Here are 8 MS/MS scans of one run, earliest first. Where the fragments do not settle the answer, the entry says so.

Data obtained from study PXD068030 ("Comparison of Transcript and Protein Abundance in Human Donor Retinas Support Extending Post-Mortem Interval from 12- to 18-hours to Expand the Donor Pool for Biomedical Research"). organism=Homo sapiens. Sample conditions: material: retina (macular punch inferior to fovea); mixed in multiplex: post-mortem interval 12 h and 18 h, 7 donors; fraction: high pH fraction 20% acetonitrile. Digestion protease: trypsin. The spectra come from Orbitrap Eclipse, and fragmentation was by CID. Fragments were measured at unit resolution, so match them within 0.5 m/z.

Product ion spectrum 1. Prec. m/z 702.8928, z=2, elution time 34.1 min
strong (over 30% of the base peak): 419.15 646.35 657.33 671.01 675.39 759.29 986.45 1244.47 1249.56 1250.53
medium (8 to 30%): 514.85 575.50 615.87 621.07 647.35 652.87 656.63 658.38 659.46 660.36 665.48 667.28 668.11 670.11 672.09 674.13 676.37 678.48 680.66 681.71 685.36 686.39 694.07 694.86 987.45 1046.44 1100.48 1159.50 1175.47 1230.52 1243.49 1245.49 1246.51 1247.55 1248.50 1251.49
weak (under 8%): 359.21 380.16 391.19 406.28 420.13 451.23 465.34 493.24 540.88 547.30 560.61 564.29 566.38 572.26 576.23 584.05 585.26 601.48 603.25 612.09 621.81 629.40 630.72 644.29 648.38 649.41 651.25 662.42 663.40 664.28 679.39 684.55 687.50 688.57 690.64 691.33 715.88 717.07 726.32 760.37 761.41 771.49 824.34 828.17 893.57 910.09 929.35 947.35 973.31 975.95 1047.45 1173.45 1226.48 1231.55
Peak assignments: 359.21 y3+ +LAR; 646.35 y6+ +STV; 986.45 y9+ +PQN(+0.98); 419.15 b1+ +(+304.21)-N; 644.29 b3+ +PQ; 759.29 b4+ +N(+0.98); 947.35 b6+ +ST; 1046.44 b7+ +V; 1159.50 b8+ +L; 1230.52 b9+ +A; 929.35 b6-H2O+; 391.19 a1+; 694.07 parent-H2O++; 420.13 b1+ M+1; 647.35 y6+ M+1; 760.37 b4+ M+1; 987.45 y9+ M+1; 1047.45 b7+ M+1; 1231.55 b9+ M+1
Top candidate: (+304.21)-NPQN(+0.98)STVLAR
Reliability: confident, 99%

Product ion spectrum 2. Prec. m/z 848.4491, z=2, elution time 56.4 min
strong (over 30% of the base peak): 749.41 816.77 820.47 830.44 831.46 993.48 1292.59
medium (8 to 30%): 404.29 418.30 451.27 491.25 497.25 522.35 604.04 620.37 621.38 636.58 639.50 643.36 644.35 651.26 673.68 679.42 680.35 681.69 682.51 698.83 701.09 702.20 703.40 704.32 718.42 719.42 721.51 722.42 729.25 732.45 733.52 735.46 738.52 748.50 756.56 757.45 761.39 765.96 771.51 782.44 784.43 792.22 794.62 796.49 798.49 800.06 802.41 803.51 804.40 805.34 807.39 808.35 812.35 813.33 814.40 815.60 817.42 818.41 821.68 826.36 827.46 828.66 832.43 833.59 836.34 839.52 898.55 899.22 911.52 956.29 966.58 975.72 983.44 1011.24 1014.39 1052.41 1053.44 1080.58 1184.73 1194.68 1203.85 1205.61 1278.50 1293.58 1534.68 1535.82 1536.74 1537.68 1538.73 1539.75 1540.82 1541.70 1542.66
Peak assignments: 993.48 y8+; 1205.61 y10+ +PD; 1292.59 y11+ +S; 404.29 b1+ +(+304.21)-V; 491.25 b2+ +S; 703.40 b4+ +PD; 802.41 b5+ +V; 784.43 b5-H2O+; 898.55 b6-H2O+; 839.52 parent-H2O++; 704.32 b4+ M+1; 1293.58 y11+ M+1
Top candidate: (+304.21)-VSPDVNYEELAR
Reliability: doubtful, 30%
Other possibilities: none of these (leaning, 70%)

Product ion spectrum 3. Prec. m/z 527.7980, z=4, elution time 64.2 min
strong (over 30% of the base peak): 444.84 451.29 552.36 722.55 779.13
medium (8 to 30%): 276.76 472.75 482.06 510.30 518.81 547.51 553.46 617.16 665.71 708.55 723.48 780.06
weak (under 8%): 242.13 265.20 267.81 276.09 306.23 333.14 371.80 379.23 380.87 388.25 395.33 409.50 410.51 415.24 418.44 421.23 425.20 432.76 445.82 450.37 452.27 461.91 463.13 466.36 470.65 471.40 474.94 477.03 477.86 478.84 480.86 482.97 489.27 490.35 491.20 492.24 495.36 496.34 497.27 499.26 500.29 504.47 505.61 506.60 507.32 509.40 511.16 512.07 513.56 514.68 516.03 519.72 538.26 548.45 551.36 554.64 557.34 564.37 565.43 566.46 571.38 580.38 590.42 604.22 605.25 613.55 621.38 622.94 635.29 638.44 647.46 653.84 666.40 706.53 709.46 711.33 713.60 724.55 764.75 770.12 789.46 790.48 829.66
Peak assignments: 451.29 y1+ +K(+304.21); 552.36 y2+ +T; 276.76 y2++; 722.55 b12++; 482.06 b12+++; 779.13 b13++ +I; 617.16 y13-H2O+++; 452.27 y1+ M+1
Top candidate: LQHLENELTHDIITK(+304.21)
Reliability: confident, 99%

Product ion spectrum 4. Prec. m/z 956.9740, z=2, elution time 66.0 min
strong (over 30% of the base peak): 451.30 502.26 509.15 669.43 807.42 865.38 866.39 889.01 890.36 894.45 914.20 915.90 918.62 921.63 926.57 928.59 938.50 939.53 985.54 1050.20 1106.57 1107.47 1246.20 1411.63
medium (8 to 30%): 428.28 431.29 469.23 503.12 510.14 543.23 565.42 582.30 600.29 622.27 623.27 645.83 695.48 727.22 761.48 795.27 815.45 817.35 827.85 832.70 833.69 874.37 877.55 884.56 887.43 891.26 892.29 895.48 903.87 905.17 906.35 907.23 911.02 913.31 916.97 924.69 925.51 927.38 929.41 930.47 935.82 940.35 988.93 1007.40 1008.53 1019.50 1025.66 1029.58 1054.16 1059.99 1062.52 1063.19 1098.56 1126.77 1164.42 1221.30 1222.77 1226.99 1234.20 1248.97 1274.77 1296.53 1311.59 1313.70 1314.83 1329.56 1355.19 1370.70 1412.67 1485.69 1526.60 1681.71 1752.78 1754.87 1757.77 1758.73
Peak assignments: 502.26 y4+; 1019.50 y9+; 1106.57 y10+ +S; 807.42 b4+; 894.45 b5+ +S; 1062.52 b7+ +PA; 1411.63 b10+ +FSN(+0.98); 1526.60 b11+ +D; 600.29 y5-NH3+; 503.12 y4+ M+1; 895.48 b5+ M+1; 1107.47 y10+ M+1; 1412.67 b10+ M+1
Top candidate: (+304.21)-NSWDSPAFSN(+0.98)DVIR
Reliability: confident, 99%

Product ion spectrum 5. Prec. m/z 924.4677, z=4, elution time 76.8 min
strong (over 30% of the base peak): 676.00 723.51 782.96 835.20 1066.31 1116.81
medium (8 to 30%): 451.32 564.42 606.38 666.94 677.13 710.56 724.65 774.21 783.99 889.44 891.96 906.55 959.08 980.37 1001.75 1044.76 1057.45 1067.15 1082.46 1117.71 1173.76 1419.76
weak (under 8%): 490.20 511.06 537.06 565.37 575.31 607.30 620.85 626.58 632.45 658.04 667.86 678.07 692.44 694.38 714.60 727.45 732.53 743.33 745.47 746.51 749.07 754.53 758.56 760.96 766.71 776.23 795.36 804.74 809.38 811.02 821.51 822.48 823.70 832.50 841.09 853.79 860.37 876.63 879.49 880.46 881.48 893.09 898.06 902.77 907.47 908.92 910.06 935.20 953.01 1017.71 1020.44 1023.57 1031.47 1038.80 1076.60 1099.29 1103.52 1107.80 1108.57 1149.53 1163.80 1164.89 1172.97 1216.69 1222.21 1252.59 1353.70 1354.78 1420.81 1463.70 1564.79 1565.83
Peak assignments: 451.32 y1+ +K(+304.21); 564.42 y2+ +L; 692.44 y3+ +Q; 821.51 y4+ +E; 1023.57 y6+ +N(+0.98)S; 1252.59 y8+ +ND; 1017.71 y16++; 1066.31 y17++ +P; 1116.81 y18++ +T; 1216.69 y20++ +SI; 606.38 b3+ +(+304.21)-EAT; 889.44 b6+ +PGE; 1020.44 b7+ +M; 1149.53 b8+ +E; 676.00 b10++ +NS; 1463.70 b11+ +I; 1564.79 b12+ +T; 782.96 b12++; 565.37 y2+ M+1; 607.30 b3+ M+1; 1565.83 b12+ M+1
Top candidate: (+304.21)-EATPGEMENSITPGC(+57.02)PVIGVVNDN(+0.98)SEQLK(+304.21)
Reliability: leaning, 75%
Other possibilities: (+304.21)-EATPGEMENSITPGC(+57.02)PVIGVVN(+0.98)DNSEQLK(+304.21) (doubtful, 15%)
The peaks do not settle the modification site.

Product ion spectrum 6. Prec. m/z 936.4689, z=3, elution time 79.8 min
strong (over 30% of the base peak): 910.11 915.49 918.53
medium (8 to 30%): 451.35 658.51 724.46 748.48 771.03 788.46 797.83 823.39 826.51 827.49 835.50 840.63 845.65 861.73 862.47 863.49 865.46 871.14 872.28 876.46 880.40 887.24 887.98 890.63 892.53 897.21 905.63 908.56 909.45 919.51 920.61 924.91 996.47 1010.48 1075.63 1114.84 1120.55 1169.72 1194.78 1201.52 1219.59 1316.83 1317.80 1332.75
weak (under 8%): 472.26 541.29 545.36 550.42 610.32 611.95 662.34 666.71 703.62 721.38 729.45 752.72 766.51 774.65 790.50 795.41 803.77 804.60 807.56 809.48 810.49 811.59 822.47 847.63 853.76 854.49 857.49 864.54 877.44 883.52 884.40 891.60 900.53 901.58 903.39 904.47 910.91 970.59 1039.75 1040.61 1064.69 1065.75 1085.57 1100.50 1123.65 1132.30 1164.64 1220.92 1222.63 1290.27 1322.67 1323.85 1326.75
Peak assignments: 545.36 y4+; 658.51 y5+ +I; 729.45 y6+ +A; 857.49 y7+ +Q; 970.59 y8+ +L; 1085.57 y9+ +D; 1222.63 y10+ +H; 611.95 y10++; 797.83 y13++ +EQD; 854.49 y14++ +L; 918.53 y15++ +Q; 1194.78 y19++; 662.34 b3+ +(+304.21)-N(+0.98)EL; 809.48 b4+ +M(+15.99); 1100.50 b6+ +YQ; 1075.63 b15++
Top candidate: (+304.21)-N(+0.98)ELM(+15.99)YQLEQDHDLQAILQER
Reliability: confident, 98%

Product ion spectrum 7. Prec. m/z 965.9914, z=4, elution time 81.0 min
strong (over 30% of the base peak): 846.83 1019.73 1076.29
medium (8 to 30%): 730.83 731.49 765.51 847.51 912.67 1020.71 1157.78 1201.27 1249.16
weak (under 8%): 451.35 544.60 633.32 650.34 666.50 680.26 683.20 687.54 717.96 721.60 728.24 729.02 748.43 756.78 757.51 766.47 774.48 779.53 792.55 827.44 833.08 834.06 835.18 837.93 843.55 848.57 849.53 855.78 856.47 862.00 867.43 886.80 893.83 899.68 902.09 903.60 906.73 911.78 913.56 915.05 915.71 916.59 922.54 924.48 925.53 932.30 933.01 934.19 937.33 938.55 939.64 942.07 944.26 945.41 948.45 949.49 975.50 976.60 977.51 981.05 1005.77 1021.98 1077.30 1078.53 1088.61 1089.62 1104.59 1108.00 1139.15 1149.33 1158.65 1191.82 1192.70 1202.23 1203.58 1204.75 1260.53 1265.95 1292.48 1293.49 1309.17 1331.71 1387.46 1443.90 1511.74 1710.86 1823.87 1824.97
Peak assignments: 792.55 y12++; 1019.73 y16++; 680.26 y16+++; 1076.29 y17++ +L; 717.96 y17+++; 1157.78 y18++ +Y; 1201.27 y19++ +S; 1265.95 y20++ +E; 1387.46 y22++ +DQ; 748.43 b4+; 847.51 b5+ +V; 975.50 b6+ +Q; 1088.61 b7+ +I; 730.83 b10++ +DQE; 912.67 b13++ +SYL; 765.51 b11-H2O++; 848.57 b5+ M+1; 976.60 b6+ M+1; 1089.62 b7+ M+1
Top candidate: (+304.21)-NDVDVQIDQESYLPEDIAGGVEIYN(+0.98)GDRK(+304.21)
Reliability: leaning, 80%
Other possibilities: none of these (doubtful, 20%)

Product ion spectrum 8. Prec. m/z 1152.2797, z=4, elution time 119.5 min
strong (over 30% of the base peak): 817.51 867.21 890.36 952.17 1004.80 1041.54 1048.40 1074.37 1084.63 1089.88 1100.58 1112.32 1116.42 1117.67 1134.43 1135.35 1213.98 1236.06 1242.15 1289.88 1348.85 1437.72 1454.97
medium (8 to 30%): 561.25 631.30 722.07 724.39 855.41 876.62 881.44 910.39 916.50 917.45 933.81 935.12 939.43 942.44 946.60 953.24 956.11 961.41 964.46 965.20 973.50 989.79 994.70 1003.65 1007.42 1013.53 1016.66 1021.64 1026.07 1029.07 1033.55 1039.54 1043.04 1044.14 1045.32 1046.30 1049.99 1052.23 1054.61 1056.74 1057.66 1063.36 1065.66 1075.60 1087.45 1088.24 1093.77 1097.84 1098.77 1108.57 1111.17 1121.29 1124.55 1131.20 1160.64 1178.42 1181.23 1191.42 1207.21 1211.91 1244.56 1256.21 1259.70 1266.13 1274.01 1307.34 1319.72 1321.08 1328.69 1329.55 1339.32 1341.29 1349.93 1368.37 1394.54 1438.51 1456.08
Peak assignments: 561.25 y5+; 724.39 y6+ +Y; 855.41 y7+ +M; 1041.54 y8+ +W; 1328.69 y11+ +DDG; 1256.21 y22++; 916.50 b5+; 1003.65 b6+ +S; 1242.15 b20++; 1454.97 b24++; 1289.88 b21-H2O++; 1329.55 y11+ M+1
Top candidate: (+304.21)-AVYDYSAADEDEVSFQDGDTIVNVQQIDDGWMYGTVER as its M+1 isotope
Reliability: fairly confident, 90%